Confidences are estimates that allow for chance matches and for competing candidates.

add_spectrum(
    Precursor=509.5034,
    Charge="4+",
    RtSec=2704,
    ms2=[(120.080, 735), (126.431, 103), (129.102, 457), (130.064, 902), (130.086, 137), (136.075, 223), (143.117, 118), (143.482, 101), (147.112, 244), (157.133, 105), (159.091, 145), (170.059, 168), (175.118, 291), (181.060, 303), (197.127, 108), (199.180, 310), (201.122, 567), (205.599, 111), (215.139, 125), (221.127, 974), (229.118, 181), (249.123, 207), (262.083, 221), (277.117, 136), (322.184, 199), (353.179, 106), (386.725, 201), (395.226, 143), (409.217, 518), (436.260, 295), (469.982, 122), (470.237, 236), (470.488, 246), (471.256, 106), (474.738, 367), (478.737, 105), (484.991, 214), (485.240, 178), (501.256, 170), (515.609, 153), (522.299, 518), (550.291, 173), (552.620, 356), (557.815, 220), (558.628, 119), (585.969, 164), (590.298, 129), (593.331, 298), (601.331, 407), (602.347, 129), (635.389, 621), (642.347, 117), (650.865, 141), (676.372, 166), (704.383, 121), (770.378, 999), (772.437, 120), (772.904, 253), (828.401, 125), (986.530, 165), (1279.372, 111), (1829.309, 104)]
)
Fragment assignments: {"175.118": "y1 +R", "409.217": "y3 +FS", "522.299": "y4 +L", "635.389": "y5 +L", "772.437": "y6 +H", "386.725": "y6++", "436.260": "y7++ +V", "986.530": "y8 +D", "557.815": "y9++ +K", "601.331": "y10++ +S", "650.865": "y11++ +V", "772.904": "y13++ +DE", "515.609": "y13+++", "262.083": "b2 +NM[Oxidation]", "642.347": "y11-NH3++", "828.401": "y14-NH3++", "120.080": "imm F"}
Ranking:
1. NM[Oxidation]TQDEVSKDVHLLFSR [99%]
Modified residues: oxidation on M2; Error: +0.2 ppm; Matched intensity: 32%; Bonds covered: 12 of 16; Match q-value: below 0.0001; Taxon: Caenorhabditis elegans; Order taken from the database: N1-M2, T3-Q4, D5-E6, F15-S16

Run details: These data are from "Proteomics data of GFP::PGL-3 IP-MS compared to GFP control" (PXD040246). Organism of origin: Caenorhabditis elegans. Sample details: material: embryos; treatment: heat stress (26 °C); extract: GFP-Trap immunoprecipitation. The peptides result from digestion with trypsin. Measured on Orbitrap Exploris 480 (HCD).